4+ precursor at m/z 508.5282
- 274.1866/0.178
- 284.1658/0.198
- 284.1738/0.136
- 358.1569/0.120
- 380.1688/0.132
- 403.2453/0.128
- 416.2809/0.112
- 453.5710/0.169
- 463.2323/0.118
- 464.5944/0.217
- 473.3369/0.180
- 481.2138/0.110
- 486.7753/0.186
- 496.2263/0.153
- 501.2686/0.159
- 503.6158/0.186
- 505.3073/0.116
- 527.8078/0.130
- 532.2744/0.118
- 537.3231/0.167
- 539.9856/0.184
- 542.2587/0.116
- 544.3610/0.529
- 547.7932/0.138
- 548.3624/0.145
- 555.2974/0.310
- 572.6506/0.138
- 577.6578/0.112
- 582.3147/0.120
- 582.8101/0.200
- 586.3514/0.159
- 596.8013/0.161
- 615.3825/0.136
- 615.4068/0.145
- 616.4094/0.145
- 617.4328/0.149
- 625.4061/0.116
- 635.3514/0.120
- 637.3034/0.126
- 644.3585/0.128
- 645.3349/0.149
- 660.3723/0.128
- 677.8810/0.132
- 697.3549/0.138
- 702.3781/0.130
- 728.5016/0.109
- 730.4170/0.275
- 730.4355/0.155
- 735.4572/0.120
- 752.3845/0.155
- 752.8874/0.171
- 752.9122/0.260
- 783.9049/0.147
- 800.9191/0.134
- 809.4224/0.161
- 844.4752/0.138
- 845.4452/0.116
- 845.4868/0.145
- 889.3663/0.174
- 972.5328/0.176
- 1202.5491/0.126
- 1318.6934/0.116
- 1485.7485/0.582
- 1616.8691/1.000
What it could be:
#1 TSLILWHAHQNDAAAVRK 0.90
Modifications: none | Chemical formula: C90H143N29O25 | Monoisotopic mass: 2030.0810 Da | Precursor error: +1.3 ppm | Matched intensity: 36% | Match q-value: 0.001 | Source protein: Serine/threonine-protein kinase VIK (VIK, Q9XI87) | Location: 38-55 | Species: Arabidopsis thaliana | Neutral mass: 2030.084 Da | Order not shown by the fragments: T1-I4, W6-A8, A14-K18
Peaks accounted for: 544.3610 y_5; 615.3825 y_6; 730.4170 y_7; 844.4752 y_8; 972.5328 y_9; 486.7753 y_9²⁺; 555.2974 y_10²⁺; 752.3845 y_13²⁺; 1616.8691 y_14; 582.3147 y_11-NH3²⁺; 1485.7485 y_13-H2O; 284.1658 b_3-H2O; 380.1688 int. HQN; 752.8874 y_13²⁺ M+1

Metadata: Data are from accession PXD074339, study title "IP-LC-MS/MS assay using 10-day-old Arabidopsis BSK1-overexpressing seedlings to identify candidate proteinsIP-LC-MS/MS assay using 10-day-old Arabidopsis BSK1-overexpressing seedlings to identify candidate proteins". The sample originates from Arabidopsis thaliana. Experimental condition: material: seedlings; time: 10 days; extract: anti-GFP immunoprecipitation. The peptides come from proteins digested with trypsin. Setup: timsTOF Pro, CID.